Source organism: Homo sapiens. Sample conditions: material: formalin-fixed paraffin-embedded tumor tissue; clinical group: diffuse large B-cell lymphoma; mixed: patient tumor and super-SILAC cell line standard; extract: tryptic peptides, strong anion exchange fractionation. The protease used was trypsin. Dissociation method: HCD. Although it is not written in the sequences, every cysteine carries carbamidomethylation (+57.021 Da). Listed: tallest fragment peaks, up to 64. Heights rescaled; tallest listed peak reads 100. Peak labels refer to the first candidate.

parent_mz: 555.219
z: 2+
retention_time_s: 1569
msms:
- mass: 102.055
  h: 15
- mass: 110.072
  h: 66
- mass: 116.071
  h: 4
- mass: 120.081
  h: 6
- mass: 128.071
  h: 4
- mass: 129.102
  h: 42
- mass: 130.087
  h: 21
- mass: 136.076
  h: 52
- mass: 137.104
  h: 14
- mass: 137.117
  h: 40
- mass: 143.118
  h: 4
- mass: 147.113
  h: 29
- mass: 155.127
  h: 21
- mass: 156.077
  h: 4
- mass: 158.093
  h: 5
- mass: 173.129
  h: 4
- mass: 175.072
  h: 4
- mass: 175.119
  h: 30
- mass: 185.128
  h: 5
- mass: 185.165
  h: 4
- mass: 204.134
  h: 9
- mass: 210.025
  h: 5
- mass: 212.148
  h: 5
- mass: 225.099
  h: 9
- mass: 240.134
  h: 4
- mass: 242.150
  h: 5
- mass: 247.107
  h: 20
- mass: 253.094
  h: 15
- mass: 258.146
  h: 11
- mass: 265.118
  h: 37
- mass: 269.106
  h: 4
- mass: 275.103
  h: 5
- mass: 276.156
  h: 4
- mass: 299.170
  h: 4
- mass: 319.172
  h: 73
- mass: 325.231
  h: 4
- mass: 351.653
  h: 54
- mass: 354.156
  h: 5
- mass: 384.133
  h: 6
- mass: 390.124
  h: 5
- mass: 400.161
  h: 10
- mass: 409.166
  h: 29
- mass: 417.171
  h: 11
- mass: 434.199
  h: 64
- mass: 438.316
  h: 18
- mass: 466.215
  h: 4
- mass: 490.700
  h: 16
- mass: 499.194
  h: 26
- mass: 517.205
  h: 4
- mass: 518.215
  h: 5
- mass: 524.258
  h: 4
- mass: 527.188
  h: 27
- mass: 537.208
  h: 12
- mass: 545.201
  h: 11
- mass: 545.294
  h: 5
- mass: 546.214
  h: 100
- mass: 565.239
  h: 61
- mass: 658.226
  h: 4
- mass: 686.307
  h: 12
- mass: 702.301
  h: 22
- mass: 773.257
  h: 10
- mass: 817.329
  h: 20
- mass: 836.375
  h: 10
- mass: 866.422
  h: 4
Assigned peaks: 546.214 = precursor-H2O²⁺; 319.172 = y3; 110.072 = H immonium; 434.199 = y4; 565.239 = y5; 351.653 = y6²⁺; 136.076 = Y immonium; 265.118 = a2; 175.119 = y1; 409.166 = y7²⁺; 527.188 = b4-H2O; 702.301 = y6; 817.329 = y7; 490.700 = y8²⁺; 102.055 = a1; 253.094 = internal-DH; 545.201 = b4; 417.171 = y4-NH3; 400.161 = y7-H2O²⁺; 773.257 = b6-H2O; 225.099 = internal-DH-CO; 384.133 = internal-DHM; 275.103 = b2-H2O; 158.093 = y1-NH3; 658.226 = b5-H2O; 517.205 = a4; 269.106 = internal-HM
Top hit: EYDHMN[+0.9840]GSR
Assignment confidence: firm, 99%
Calculated monoisotopic mass: 1108.4244 Da | Bond coverage: 7 of 8 | Protein match: Friend leukemia integration 1 transcription factor (FLI1, Q01543) | Position in protein: 69-77 | Organism: Homo sapiens | Observed mass: 1108.423 Da | Stretches of unproven order: G7-S8